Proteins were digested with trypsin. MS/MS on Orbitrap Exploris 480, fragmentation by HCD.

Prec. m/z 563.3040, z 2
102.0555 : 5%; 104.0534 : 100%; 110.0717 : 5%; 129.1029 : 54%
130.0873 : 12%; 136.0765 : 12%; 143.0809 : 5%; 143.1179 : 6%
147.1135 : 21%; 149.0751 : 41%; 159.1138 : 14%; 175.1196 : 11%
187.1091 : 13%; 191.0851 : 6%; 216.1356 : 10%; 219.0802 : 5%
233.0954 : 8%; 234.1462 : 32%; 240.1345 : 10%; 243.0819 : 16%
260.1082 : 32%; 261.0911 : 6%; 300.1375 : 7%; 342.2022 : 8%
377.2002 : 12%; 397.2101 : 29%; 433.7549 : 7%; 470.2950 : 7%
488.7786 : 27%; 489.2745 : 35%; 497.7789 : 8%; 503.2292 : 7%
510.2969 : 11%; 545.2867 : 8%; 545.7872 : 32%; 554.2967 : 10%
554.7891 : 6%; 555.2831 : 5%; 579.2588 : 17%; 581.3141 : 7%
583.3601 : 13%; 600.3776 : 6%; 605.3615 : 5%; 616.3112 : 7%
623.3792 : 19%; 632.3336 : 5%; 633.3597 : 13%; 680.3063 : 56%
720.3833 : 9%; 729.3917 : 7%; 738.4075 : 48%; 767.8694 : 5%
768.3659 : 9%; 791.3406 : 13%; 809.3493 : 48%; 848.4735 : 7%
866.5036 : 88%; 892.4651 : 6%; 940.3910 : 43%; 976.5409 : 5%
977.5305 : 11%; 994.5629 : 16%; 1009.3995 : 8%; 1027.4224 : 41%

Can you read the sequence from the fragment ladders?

For precursor m/z 563.3040 and charge 2+: neutral mass 1124.593 Da.

The y ladder begins at 19.018 (water plus a proton) and is read from the C-terminus:
y1 147.1135: +128.0957 = K
y2 234.1462: +87.0327 = S
y3 397.2101: +163.0639 = Y
y4 510.2969: +113.0868 = L/I
y5 623.3792: +113.0823 = L/I
y6 738.4075: +115.0283 = D
y7 866.5036: +128.0961 = K
y8 994.5629: +128.0593 = Q
Delta mass, final y ion to intact peptide (MH+): 131.04 = M

b series (read from the N-terminus; start 1.007, a proton):
b2 260.1082: +259.1009 = possibly C + R, or M + Q
b4 503.2292: +243.1210 = possibly D + K, or R + S
b5 616.3112: +113.0820 = L/I
b7 892.4651: +276.1539 = possibly L/I + Y
The gap from the last b ion to the whole peptide (MH+, less water) is 215.13, which corresponds to possibly K + S

Match: MQKDLLYSK, calculated mass 1124.590 Da. The masses do not tell L from I, so that choice is not read from the ladders.

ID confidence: near certain
Matched peaks:
m/z 147.1135: y1
m/z 234.1462: y2
m/z 397.2101: y3
m/z 510.2969: y4
m/z 623.3792: y5
m/z 738.4075: y6
m/z 866.5036: y7
m/z 433.7549: y7++
m/z 994.5629: y8
m/z 260.1082: b2
m/z 503.2292: b4
m/z 616.3112: b5
m/z 892.4651: b7
m/z 129.1029: y1-H2O
m/z 130.0873: y1-NH3
m/z 216.1356: y2-H2O
m/z 977.5305: y8-NH3
m/z 488.7786: y8-H2O++
m/z 489.2745: y8-NH3++
m/z 243.0819: b2-NH3
m/z 554.2967: precursor-H2O++
m/z 554.7891: precursor-NH3++
m/z 342.2022: int(DLL)
m/z 104.0534: imm(M)
m/z 136.0765: imm(Y)
Likely interfering peptide: VSMETSDAMR (2+, m/z 563.75): y1 175.1196, b2 187.1091, y3 377.2002, y5 579.2588, y6 680.3063, y7 809.3493, y8 940.3910, y9 1027.4224